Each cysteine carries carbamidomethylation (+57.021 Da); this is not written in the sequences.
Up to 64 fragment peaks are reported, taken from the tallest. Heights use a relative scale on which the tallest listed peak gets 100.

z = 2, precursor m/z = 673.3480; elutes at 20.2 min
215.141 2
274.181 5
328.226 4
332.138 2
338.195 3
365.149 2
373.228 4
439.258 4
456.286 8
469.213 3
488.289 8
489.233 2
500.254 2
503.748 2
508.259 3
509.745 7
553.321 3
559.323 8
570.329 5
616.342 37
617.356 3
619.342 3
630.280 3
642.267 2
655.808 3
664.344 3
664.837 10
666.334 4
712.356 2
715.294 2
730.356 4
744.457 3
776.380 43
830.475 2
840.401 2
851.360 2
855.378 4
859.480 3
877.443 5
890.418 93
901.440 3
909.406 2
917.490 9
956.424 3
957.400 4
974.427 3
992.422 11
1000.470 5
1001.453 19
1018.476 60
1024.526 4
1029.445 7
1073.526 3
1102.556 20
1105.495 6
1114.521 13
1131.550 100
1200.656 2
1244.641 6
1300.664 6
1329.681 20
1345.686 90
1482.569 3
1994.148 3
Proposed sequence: TLLQNCGADVVR (prob. 99%)
Modifications: only the fixed ones; Theoretical neutral mass: 1344.6820 Da; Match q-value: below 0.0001; Order not shown by the fragments: D9-R12
Annotation: 215.141 is b2 | 328.226 is b3 | 439.258 is b4-NH3 | 456.286 is b4 | 488.289 is y4 | 509.745 is y9²⁺ | 559.323 is y5 | 570.329 is b5 | 616.342 is y6 | 664.344 is parent-H2O²⁺ | 664.837 is parent-NH3²⁺ | 712.356 is b6-H2O | 730.356 is b6 | 776.380 is y7 | 840.401 is b8-H2O | 890.418 is y8 | 956.424 is b9-NH3 | 1000.470 is y9-H2O | 1001.453 is y9-NH3 | 1018.476 is y9 | 1114.521 is y10-NH3 | 1131.550 is y10 | 1244.641 is y11

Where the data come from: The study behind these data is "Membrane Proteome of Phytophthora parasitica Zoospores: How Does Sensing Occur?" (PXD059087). Source species: Phytophthora nicotianae. The study asks which membrane proteins of Phytophthora parasitica zoospores could mediate environmental sensing, and whether they are polarized between flagella and cell body. Flagella and cell bodies were separated by vortexing, enriched for membrane proteins, gel-fractionated into bands and analysed by label-free LC-MS/MS in four biological replicates per fraction. The sample: material: zoospore flagella membrane fraction; time: zoospore stage; medium: V8 liquid medium, then 2% water agar for 7 days, zoospores released in water; extract: membrane-enriched (Mem-PER), SDS-PAGE gel band in-gel tryptic digest. The enzyme used for digestion was trypsin. The mass spectrometer used for acquisition was timsTOF Pro.